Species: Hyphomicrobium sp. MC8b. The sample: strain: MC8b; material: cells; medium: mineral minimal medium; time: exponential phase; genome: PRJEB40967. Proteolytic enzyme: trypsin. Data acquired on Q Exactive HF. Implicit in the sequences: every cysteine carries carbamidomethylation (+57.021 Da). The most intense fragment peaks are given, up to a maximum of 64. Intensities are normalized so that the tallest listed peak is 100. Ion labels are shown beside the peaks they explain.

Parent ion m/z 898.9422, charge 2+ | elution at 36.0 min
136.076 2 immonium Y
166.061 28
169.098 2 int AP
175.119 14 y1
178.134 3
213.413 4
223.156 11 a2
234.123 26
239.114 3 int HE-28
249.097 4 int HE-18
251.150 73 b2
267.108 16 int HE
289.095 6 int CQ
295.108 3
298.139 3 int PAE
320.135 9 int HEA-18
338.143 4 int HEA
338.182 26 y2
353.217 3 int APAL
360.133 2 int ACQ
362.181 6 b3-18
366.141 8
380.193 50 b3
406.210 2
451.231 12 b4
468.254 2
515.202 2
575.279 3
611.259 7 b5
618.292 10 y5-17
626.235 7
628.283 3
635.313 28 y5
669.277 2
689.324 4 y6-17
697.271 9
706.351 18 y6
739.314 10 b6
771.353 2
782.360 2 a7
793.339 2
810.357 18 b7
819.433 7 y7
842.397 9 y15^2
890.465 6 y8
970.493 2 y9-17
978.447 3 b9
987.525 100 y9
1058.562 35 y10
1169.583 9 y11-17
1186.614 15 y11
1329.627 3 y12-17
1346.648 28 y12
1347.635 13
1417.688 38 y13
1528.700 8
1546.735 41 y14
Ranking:
#1 IHEACQAPALAPAEYR: 0.99
Mods: only the fixed ones
Chemical formula: C78H121N23O24S
Precursor error: +1.3 ppm
Intensity explained: 83%
Bonds covered: 13 of 15
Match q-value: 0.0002
Precursor neutral mass: 1795.870 Da